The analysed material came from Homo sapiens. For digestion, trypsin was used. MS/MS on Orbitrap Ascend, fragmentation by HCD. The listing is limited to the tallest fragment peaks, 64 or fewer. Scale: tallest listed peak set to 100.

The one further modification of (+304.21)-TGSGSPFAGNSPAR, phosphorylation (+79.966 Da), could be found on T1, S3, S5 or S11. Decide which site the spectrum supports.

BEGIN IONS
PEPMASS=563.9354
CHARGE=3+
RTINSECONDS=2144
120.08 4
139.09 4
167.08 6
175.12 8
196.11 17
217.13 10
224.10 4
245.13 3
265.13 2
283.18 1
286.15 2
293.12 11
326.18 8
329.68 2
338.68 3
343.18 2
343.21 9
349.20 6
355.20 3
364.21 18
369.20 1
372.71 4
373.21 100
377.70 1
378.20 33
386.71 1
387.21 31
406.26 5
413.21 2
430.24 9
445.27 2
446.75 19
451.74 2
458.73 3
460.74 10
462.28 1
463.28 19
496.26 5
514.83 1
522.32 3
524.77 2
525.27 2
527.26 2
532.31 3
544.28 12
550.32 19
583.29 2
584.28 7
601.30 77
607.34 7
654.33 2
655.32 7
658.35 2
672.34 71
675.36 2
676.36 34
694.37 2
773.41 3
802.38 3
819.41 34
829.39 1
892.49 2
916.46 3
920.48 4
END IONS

Assigned site S5: (+304.21)-TGSGS(+79.97)PFAGNSPAR. What is seen for b3 at 550.32 and b4 at 607.34 fits S5 and does not fit S3. Putting the modification on S5 matches b2 at 463.28, b3 at 550.32 and b4 at 607.34; putting it on T1 does not. On the basis of y6 at 601.30, y7 at 672.34 and y8 at 819.41, the site that fits is S5, not S11.

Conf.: almost certain
Peak annotations:
* 601.30 = y6
* 672.34 = y7
* 819.41 = y8
* 676.36 = b5-H3PO4
* 463.28 = b2
* 550.32 = b3
* 544.28 = y5
* 217.13 = PF-CO internal
* 343.21 = y3
* 430.24 = y4
* 326.18 = y3-NH3
* 175.12 = y1
* 584.28 = y6-NH3
* 607.34 = b4
* 655.32 = y7-NH3
* 406.26 = b1
* 120.08 = imm(F)
* 920.48 = b7-H3PO4
* 802.38 = y8-NH3
* 916.46 = y9
* 245.13 = PF internal
* 773.41 = b6-H3PO4
* 532.31 = b3-H2O
* 522.32 = a3
* 458.73 = y9^2
* 527.26 = y5-NH3
* 583.29 = y6-H2O
* 413.21 = y4-NH3
* 654.33 = y7-H2O
* 445.27 = b2-H2O